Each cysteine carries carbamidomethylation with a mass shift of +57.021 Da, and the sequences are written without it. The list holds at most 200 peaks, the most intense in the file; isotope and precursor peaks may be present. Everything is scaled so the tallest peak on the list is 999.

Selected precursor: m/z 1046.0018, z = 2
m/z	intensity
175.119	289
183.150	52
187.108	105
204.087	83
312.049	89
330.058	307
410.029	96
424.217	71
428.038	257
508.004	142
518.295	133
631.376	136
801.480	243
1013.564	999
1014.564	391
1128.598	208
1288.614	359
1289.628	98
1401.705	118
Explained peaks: [(1013.56, "y9"), (1014.56, "y9+i"), (1288.61, "y11"), (175.12, "y1"), (801.48, "y7"), (1128.60, "y10"), (631.38, "y5"), (518.30, "y4"), (1401.71, "y12"), (187.11, "a2"), (1289.63, "y11+i")]
Best match: DVTTGDTLCDPDAVITLER (confidence 90%)
Molecular formula: C86H143N23O35S; Monoisotopic mass: 2089.9838 Da; Precursor mass error: +2.5 ppm; Explained intensity: 74%; Bond coverage: 8 of 18; Measured neutral mass: 2089.989 Da

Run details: Sample: Klebsiella pneumoniae. Sample details: extract: phosphopeptide enrichment. The peptides result from digestion with trypsin. MS used: TripleTOF 5600.